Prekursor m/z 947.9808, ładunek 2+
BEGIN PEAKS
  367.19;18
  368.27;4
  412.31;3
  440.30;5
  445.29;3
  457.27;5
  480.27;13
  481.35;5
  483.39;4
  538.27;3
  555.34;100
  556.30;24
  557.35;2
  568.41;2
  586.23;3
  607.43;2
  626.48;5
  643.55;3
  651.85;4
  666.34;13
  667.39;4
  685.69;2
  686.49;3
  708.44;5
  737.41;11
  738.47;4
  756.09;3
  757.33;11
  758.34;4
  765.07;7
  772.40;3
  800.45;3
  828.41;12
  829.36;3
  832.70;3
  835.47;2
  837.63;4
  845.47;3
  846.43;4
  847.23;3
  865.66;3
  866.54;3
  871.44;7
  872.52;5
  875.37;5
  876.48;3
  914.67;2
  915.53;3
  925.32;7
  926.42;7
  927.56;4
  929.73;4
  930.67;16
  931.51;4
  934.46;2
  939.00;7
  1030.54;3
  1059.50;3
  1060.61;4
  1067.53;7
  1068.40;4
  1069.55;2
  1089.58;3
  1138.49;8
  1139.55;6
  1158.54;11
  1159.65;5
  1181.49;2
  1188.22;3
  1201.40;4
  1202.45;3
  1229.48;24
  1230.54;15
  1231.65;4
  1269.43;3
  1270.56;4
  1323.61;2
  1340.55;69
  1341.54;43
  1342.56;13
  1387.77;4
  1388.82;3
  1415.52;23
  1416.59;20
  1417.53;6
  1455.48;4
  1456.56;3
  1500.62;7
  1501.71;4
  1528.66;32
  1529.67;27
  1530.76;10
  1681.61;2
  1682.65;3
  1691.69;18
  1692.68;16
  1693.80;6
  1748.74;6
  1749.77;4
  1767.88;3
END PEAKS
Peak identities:
- y3 +YGK, 367.19
- y4 +L, 480.27
- y5 +W, 666.34
- y6 +A, 737.41
- y9 +DSQ, 1067.53
- y10 +A, 1138.49
- y12 +AM, 1340.55
- b4, 440.30
- b5 +D, 555.34
- b7 +AM, 757.33
- b8 +A, 828.41
- b10 +DS, 1030.54
- b11 +Q, 1158.54
- b12 +A, 1229.48
- b13 +W, 1415.52
- b14 +L, 1528.66
- b15 +Y, 1691.69
- b16 +G, 1748.74
- y8-H2O, 934.46
- y12-NH3, 1323.61
- b5-NH3, 538.27
- b9-H2O, 925.32
- a4, 412.31
- y3 M+1, 368.27
- y4 M+1, 481.35
- b5 M+1, 556.30
- y5 M+1, 667.39
- y6 M+1, 738.47
- b7 M+1, 758.34
- b8 M+1, 829.36
- y9 M+1, 1068.40
- y10 M+1, 1139.55
- b11 M+1, 1159.65
- b12 M+1, 1230.54
- y12 M+1, 1341.54
- b13 M+1, 1416.59
- b14 M+1, 1529.67
- b15 M+1, 1692.68
- b16 M+1, 1749.77
Peptide matches:
  GRLIDAMADSQAWLYGK, 0.99
Precursor error: +3.3 ppm | Intensity explained: 70% | Backbone bonds with an ion: 11 of 16 | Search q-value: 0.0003 | Neutral mass: 1893.947 Da | Order taken from the database: G1-I4, A6-M7, D9-S10

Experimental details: Digestion: trypsin. Note that the data were acquired on LTQ Orbitrap with CID fragmentation. Fragment masses are of low resolution, good to about 0.5 m/z.